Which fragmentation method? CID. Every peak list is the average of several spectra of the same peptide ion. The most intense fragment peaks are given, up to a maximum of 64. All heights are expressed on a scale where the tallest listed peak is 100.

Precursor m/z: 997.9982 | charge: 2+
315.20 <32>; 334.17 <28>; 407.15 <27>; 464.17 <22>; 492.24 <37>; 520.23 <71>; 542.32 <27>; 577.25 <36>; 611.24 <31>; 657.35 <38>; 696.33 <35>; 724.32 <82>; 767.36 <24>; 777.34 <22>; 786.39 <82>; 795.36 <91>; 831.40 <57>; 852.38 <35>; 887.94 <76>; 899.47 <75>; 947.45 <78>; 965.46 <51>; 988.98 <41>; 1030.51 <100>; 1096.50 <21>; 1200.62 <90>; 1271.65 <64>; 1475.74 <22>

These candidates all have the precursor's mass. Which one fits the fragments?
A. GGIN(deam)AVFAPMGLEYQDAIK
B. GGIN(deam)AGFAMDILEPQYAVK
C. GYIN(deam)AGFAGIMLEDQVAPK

Choose C, GYIN(deam)AGFAGIMLEDQVAPK. b and y ion matches: 0 for A, 0 for B and 19 for C.

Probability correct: 99%
Peak annotations:
315.20 y3
542.32 y5
657.35 y6
786.39 y7
899.47 y8
1030.51 y9
1200.62 y11
1271.65 y12
1475.74 y14
831.40 y16(2+)
887.94 y17(2+)
334.17 b3
520.23 b5
577.25 b6
724.32 b7
795.36 b8
852.38 b9
965.46 b10
1096.50 b11
777.34 b8-H2O
947.45 b10-H2O
492.24 a5
696.33 a7
767.36 a8
988.98 precursor-H2O(2+)